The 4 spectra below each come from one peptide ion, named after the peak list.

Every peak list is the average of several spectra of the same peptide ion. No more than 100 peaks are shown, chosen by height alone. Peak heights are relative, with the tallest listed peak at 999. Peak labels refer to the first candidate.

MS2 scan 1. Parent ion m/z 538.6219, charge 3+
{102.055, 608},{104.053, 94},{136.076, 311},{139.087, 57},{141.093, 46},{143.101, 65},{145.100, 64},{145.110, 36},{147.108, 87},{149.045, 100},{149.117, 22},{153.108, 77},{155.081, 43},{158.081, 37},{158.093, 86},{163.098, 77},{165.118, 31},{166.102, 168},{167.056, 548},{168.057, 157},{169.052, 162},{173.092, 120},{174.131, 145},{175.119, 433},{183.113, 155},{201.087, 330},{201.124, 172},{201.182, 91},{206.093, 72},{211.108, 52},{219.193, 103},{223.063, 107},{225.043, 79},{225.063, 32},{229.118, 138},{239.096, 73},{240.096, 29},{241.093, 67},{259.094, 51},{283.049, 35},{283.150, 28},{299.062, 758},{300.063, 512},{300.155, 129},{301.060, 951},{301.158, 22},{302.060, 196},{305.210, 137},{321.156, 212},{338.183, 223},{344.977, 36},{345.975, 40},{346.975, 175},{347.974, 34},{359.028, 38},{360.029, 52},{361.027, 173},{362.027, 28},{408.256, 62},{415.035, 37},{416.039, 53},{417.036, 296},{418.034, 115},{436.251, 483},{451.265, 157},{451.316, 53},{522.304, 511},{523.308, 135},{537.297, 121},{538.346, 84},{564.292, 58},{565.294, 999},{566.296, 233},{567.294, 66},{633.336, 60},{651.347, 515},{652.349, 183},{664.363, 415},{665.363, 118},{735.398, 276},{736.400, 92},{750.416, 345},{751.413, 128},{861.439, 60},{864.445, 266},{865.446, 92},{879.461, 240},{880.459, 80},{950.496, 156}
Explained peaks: 102.055 imm(E) | 104.053 imm(M) | 136.076 imm(Y) | 158.093 y1-NH3 | 173.092 int(AE-CO) | 175.119 y1 | 201.087 int(AE) | 201.124 int(EV-CO) | 211.108 int(EV-H2O) | 229.118 int(EV) | 300.155 int(EVA) | 301.158 int(EVA)+i | 305.210 cleaved tag | 321.156 y2-NH3 | 338.183 y2 | 408.256 a1 | 436.251 b1 | 451.265 y3 | 522.304 y4 | 523.308 y4+i | 565.294 b2 | 566.296 b2+i | 567.294 b2+2i | 633.336 y5-H2O | 651.347 y5 | 652.349 y5+i | 664.363 b3 | 665.363 b3+i | 735.398 b4 | 736.400 b4+i | 750.416 y6 | 751.413 y6+i | 864.445 b5 | 865.446 b5+i | 879.461 y7 | 880.459 y7+i | 950.496 y8
Suggested sequence: (+304.21)-MEVAEVEALYR - 99%
Theoretical neutral mass: 1612.8437 Da; From protein: Phosphoenolpyruvate synthase regulatory protein (ppsR, P0A8A4)

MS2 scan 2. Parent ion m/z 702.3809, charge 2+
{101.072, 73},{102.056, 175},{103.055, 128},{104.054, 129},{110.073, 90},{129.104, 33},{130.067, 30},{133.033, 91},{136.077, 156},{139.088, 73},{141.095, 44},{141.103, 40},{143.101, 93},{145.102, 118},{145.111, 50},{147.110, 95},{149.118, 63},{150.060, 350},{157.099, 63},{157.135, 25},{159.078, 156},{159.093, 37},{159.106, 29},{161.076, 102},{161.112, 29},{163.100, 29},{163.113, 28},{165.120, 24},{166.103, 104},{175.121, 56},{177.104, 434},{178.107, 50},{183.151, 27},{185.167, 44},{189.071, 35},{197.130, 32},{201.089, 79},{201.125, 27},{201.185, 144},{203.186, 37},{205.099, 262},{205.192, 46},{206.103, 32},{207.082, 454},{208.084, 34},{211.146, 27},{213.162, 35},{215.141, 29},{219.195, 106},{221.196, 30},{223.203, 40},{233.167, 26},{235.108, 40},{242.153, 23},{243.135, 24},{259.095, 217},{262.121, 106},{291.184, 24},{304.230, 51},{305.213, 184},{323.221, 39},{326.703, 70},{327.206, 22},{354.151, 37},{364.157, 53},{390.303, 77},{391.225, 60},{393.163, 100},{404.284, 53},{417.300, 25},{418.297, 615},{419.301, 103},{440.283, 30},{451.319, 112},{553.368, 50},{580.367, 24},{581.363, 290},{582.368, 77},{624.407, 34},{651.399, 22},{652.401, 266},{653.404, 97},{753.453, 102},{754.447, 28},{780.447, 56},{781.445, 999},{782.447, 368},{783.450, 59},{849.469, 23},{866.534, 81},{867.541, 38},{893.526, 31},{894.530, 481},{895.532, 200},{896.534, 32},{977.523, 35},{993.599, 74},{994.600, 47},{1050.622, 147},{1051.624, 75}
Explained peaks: 102.056 imm(E) | 104.054 imm(M) | 129.104 int(VG-CO) | 136.077 imm(Y) | 150.060 y1 | 157.099 int(VG) | 177.104 int(GF-CO) | 178.107 int(GF-CO)+i | 185.167 int(LV-CO) | 189.071 y2-H2O | 201.089 int(AE) | 205.099 int(GF) | 206.103 int(GF)+i | 207.082 y2 | 208.084 y2+i | 213.162 int(LV) | 215.141 int(EL-CO) | 235.108 int(YA) | 243.135 int(EL) | 262.121 int(GFG) | 305.213 cleaved tag | 354.151 y3 | 364.157 int(YAE) | 390.303 a1 | 393.163 y4-H2O | 418.297 b1 | 419.301 b1+i | 553.368 a2 | 581.363 b2 | 582.368 b2+i | 624.407 a3 | 652.401 b3 | 653.404 b3+i | 753.453 a4 | 754.447 a4+i | 781.445 b4 | 782.447 b4+i | 783.450 b4+2i | 866.534 a5 | 867.541 a5+i | 894.530 b5 | 895.532 b5+i | 896.534 b5+2i | 993.599 b6 | 994.600 b6+i | 1050.622 b7 | 1051.624 b7+i
Suggested sequence: (+304.21)-IYAELVGFGM - 99%
Theoretical neutral mass: 1402.7473 Da; From protein: 3-oxoacyl-[acyl-carrier-protein] synthase 2 (fabF, P0AAI5)

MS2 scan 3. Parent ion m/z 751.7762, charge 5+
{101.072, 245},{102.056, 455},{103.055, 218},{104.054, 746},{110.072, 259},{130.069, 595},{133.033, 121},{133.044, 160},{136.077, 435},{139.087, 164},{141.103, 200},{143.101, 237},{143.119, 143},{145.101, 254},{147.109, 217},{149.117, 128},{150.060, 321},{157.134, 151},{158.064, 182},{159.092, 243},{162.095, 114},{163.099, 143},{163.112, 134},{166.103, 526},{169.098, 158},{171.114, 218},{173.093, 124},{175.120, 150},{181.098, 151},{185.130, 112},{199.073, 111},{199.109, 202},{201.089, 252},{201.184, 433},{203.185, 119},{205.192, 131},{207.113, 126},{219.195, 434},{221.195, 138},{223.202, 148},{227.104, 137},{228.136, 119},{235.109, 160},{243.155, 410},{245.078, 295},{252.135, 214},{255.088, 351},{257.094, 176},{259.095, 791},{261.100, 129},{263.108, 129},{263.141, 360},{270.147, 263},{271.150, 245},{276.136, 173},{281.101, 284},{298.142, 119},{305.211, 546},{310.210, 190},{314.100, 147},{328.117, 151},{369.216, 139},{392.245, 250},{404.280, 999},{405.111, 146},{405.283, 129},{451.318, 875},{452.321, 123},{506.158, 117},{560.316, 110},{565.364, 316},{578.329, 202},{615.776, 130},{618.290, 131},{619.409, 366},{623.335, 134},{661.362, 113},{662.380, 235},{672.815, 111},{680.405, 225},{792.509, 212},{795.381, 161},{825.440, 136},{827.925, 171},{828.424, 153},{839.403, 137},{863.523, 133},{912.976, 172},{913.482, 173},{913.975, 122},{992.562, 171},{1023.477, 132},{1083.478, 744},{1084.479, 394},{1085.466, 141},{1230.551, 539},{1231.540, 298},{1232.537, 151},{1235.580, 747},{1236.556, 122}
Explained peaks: 101.072 imm(Q) | 102.056 imm(E) | 133.044 imm(C(cam)) | 159.092 imm(W) | 305.211 cleaved tag | 392.245 b1 | 451.318 y1 | 452.321 y1+i | 560.316 b2-H2O | 565.364 y2 | 578.329 b2 | 661.362 b3-H2O | 662.380 y3-NH3 | 792.509 y4 | 839.403 b4 | 863.523 y5 | 992.562 y6 | 1083.478 b6 | 1084.479 b6+i | 1085.466 b6+2i | 1230.551 b7 | 1231.540 b7+i | 1232.537 b7+2i
Suggested sequence: (+304.21)-SWTC(+57.02)EDFLAVDESFQPTAVGFAEALNNK(+304.21) - 90%
Theoretical neutral mass: 3753.8446 Da; From protein: Acid stress chaperone HdeA (hdeA, P0AES9)

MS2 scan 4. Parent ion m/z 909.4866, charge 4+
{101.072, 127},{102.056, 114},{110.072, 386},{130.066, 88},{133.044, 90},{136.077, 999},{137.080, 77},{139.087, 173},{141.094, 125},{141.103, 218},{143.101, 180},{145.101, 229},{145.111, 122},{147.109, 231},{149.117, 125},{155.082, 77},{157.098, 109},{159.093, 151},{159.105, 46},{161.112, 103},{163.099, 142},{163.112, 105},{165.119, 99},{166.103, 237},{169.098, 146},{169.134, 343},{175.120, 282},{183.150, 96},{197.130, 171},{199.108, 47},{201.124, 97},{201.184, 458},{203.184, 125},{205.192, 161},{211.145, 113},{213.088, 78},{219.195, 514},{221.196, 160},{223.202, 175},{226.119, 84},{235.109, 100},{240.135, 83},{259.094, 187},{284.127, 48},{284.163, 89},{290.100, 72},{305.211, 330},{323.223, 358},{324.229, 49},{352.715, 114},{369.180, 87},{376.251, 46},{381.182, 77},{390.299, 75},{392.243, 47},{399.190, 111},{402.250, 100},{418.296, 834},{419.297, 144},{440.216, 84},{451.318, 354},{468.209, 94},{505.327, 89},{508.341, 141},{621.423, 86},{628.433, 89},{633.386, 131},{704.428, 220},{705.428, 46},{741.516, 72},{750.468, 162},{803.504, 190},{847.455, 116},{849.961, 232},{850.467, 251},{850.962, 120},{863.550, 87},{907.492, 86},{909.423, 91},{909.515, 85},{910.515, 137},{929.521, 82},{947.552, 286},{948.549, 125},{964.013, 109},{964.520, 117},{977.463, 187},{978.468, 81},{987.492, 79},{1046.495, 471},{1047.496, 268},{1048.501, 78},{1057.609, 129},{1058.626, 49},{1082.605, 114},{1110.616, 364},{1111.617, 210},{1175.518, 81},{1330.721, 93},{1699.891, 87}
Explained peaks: 101.072 imm(Q) | 102.056 imm(E) | 110.072 imm(H) | 136.077 imm(Y) | 137.080 imm(Y)+i | 240.135 int(PAA) | 284.127 int(DPA) | 284.163 int(PVS) | 290.100 int(SDS) | 305.211 cleaved tag | 369.180 int(PAAE) | 392.243 b1 | 399.190 int(PVSD) | 440.216 int(PAAEA) | 451.318 y1 | 505.327 b2 | 508.341 y2 | 621.423 y3 | 633.386 b3 | 704.428 b4 | 705.428 b4+i | 750.468 y4 | 803.504 b5 | 849.961 y14^2 | 850.467 y14^2+i | 850.962 y14^2+2i | 863.550 y5 | 907.492 y15^2 | 929.521 b7-H2O | 947.552 b7 | 948.549 b7+i | 964.013 y16^2 | 964.520 y16^2+i | 1057.609 y7 | 1058.626 y7+i | 1082.605 a8 | 1110.616 b8 | 1111.617 b8+i | 1330.721 y10
Suggested sequence: (+304.21)-SLQAVSGYPVSDSLLDPAAEAAMGHIELGK(+304.21) - 99%
Theoretical neutral mass: 3633.9174 Da; From protein: Coenzyme A biosynthesis bifunctional protein CoaBC (coaBC, P0ABQ0)

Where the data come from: Species of origin: Escherichia coli. Fragmentation technique: HCD.